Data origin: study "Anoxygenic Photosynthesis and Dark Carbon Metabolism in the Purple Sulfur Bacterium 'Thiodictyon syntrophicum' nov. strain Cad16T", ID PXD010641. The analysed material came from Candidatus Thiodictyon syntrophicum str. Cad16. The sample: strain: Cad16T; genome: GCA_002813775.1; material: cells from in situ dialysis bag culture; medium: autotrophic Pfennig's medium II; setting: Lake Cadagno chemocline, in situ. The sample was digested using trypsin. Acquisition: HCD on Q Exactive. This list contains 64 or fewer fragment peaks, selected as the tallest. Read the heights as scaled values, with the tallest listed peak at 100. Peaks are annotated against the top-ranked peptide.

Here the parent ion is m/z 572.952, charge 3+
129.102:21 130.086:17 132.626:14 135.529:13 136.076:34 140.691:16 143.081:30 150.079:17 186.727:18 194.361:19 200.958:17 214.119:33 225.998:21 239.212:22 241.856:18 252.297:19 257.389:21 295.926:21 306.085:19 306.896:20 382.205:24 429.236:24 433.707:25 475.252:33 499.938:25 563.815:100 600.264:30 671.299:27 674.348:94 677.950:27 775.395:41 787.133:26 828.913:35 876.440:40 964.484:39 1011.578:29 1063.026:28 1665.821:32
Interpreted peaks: 674.348: y7; 775.395: y8; 876.440: y9; 214.119: b3; 475.252: y4; 143.081: b2; 671.299: b8; 129.102: y1-H2O; 130.086: y1-NH3
First choice: AAAAAEADAVTTGAAAEQK, probability 90%
Chemical formula: C70H117N21O29 | Share of listed intensity explained: 31% | Bonds covered: 7 of 18 | Source protein: Uncharacterized protein (THSYN_06600, A0A2K8U4Y3)